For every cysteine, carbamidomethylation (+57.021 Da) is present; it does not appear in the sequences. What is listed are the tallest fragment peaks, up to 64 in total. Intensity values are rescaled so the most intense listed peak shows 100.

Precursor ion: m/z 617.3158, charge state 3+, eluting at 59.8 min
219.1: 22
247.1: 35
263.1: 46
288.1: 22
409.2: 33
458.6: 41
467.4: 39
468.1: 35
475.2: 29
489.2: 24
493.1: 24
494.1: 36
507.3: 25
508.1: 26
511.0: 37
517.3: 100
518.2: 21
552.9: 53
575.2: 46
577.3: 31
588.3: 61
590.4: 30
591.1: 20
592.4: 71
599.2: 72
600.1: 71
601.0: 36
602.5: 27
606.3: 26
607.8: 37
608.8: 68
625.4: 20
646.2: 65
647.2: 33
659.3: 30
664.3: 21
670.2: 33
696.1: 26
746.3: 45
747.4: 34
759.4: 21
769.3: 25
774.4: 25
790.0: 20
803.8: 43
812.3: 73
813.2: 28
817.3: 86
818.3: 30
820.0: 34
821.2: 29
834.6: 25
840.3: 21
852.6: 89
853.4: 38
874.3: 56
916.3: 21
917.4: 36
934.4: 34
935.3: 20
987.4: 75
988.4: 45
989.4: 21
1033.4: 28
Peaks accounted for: 458.6 is y_8²⁺ or b_8-H2O²⁺; 489.2 is y_4; 517.3 is b_9²⁺; 552.9 is b_10²⁺; 746.3 is y_6; 812.3 is y_14²⁺; 817.3 is y_7; 818.3 is y_7 M+1; 852.6 is b_15²⁺; 916.3 is y_8; 934.4 is b_8; 935.3 is b_8 M+1; 1033.4 is b_9
Putative IDs:
1. LLEYGNMLVAEQENVK, 90%
Modified residues: none
Monoisotopic mass: 1848.9292 Da
Error: -1.9 ppm
Backbone bonds with an ion: 6 of 15
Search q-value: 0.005
Residues the ladder does not order: E3-L8, E11-Q12, E13-V15

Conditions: Enzyme used for proteolysis: trypsin. Fragmentation mode: CID. Expect fragment mass errors of up to 0.5 m/z.